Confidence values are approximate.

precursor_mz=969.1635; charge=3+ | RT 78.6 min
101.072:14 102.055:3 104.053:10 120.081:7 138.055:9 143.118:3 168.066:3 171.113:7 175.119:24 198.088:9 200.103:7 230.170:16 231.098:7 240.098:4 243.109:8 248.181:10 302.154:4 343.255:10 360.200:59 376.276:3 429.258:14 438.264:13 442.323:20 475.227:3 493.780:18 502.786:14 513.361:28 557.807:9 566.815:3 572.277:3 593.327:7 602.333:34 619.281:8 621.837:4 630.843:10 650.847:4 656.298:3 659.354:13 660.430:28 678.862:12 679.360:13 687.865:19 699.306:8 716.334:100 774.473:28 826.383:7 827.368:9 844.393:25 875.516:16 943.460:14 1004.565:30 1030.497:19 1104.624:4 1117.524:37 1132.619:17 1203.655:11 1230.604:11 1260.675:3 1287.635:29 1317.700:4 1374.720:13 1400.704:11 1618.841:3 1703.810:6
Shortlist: {"[TMT6plex]-LVAFNTEQAGGGMLGLSSVQPGSDGQR": "99%"}
Modified residues: a TMT 6/10/11-plex tag on the N-terminus; Order not fixed by the main ion series: G22-S23, G25-Q26
Peaks accounted for: 175.12 = y1 | 360.20 = y3 | 475.23 = y4 | 619.28 = y6 | 716.33 = y7 | 844.39 = y8 | 943.46 = y9 | 1030.50 = y10 | 1117.52 = y11 | 1230.60 = y12 | 1287.64 = y13 | 1400.70 = y14 | 343.26 = b1 | 442.32 = b2 | 513.36 = b3 | 660.43 = b4 | 774.47 = b5 | 875.52 = b6 | 1004.57 = b7 | 1132.62 = b8 | 1203.66 = b9 | 1260.68 = b10 | 1317.70 = b11 | 1374.72 = b12 | 1618.84 = b14 | 699.31 = y7-NH3 | 826.38 = y8-H2O | 827.37 = y8-NH3 | 1104.62 = a8 | 143.12 = VA-CO internal | 171.11 = VA internal | 200.10 = QA internal | 231.10 = TE internal | 243.11 = AGGG internal | 302.15 = GML internal | 101.07 = imm. Q | 102.06 = imm. E | 104.05 = imm. M | 120.08 = imm. F | 230.17 = tag ion

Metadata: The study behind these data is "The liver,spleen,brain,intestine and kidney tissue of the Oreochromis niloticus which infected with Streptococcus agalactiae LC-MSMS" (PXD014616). Sample organism: Oreochromis niloticus niloticus. Sample details: fraction: 5. Enzymatic digestion was performed using trypsin. Acquisition: HCD on Q Exactive.